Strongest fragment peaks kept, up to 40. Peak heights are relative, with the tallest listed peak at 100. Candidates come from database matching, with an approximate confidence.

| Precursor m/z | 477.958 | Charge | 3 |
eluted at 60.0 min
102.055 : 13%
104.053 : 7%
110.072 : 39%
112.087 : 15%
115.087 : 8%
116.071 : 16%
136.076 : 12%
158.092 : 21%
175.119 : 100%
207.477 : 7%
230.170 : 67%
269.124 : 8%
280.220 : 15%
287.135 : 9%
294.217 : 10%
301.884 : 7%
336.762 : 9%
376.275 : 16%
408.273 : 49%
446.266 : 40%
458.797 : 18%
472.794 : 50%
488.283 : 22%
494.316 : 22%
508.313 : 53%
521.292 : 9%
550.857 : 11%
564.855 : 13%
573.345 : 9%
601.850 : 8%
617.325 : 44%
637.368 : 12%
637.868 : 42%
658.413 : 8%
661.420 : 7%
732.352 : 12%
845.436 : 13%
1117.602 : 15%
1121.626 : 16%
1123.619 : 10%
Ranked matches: {"(+229.16)-K(+229.16)IDEALER": 0.99}
Elemental formula: C57[13C]8H112N14[15N]2O19
Theoretical neutral mass: 1430.8499 Da
Explained intensity: 57%
Bonds covered: 7 of 7
Source protein: Dystrophin (Dmd, P11531)
Neutral mass: 1430.852 Da
Order taken from the database: none
Marked peaks:
102.055 : 13% Imm-E
104.053 : 7% n/a
110.072 : 39% n/a
112.087 : 15% Imm-R-NH3
115.087 : 8% n/a
116.071 : 16% n/a
136.076 : 12% n/a
158.092 : 21% y1-NH3+
175.119 : 100% y1+
207.477 : 7% n/a
230.170 : 67% intact tag
269.124 : 8% n/a
280.220 : 15% n/a
287.135 : 9% y2-NH3+
294.217 : 10% b1++
301.884 : 7% n/a
336.762 : 9% n/a
376.275 : 16% n/a
408.273 : 49% b3++
446.266 : 40% n/a
458.797 : 18% n/a
472.794 : 50% b4++
488.283 : 22% y4+
494.316 : 22% n/a
508.313 : 53% b5++
521.292 : 9% n/a
550.857 : 11% n/a
564.855 : 13% b6++
573.345 : 9% n/a
601.850 : 8% n/a
617.325 : 44% y5+
637.368 : 12% n/a
637.868 : 42% n/a
658.413 : 8% n/a
661.420 : 7% n/a
732.352 : 12% y6+
845.436 : 13% y7+
1117.602 : 15% n/a
1121.626 : 16% n/a
1123.619 : 10% n/a

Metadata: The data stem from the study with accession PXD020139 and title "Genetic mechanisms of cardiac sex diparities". The sample originates from Mus musculus. The sample: material: heart; mixed conditions: sexes and strains or genotypes in one TMT set; fraction: 3. Proteins were cut into peptides with trypsin. Instrument: Q Exactive HF (fragmentation by HCD).